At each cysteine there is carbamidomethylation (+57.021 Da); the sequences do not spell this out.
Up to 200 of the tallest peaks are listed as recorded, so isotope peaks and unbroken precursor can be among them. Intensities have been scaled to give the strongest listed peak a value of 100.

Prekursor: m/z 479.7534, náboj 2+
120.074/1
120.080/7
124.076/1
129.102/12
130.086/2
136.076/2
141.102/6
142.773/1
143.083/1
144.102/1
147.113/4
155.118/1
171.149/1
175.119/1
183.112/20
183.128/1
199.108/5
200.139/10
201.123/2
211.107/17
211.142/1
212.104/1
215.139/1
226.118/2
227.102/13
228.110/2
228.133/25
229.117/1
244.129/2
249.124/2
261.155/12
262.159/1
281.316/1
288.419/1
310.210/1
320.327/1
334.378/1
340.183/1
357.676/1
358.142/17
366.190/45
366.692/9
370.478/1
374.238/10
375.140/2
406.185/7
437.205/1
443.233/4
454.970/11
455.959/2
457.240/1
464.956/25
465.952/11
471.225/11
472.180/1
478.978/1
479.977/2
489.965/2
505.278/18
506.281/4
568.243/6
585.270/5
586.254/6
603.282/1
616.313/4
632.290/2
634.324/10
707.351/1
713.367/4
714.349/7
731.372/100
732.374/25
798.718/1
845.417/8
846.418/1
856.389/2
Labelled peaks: 129.102 is y1-H2O, 130.086 is y1-NH3, 147.113 is y1, 199.108 is internal PE-CO, 200.139 is a2, 211.107 is b2-NH3, 212.104 is internal NP, 227.102 is internal PE, 228.133 is b2, 244.129 is y2-NH3, 261.155 is y2, 262.159 is y2 isotope, 357.676 is y6-NH3++, 358.142 is internal PEM, 366.190 is y6++, 366.692 is y6++ isotope, 374.238 is y3, 437.205 is b4-NH3, 471.225 is internal PEML, 505.278 is y4, 506.281 is y4 isotope, 568.243 is b5-NH3, 585.270 is b5, 616.313 is y5-H2O, 634.324 is y5, 713.367 is y6-H2O, 714.349 is y6-NH3, 731.372 is y6, 732.374 is y6 isotope, 845.417 is y7, 846.418 is y7 isotope
Ranking:
* INPEMLNK - confident, 99%
Molecular formula: C41H71N11O13S | Calculated mass: 957.4954 Da | Intensity explained: 74% | Bonds covered: 7 of 7 | Source protein: Ubiquitin carboxyl-terminal hydrolase isozyme L1 (UCHL1, P09936) | Protein positions: 8-15 | Organism: Homo sapiens | Precursor neutral mass: 957.492 Da | Order not fixed by the main ion series: none

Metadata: The analysed material came from Homo sapiens. Fragmentation type: HCD.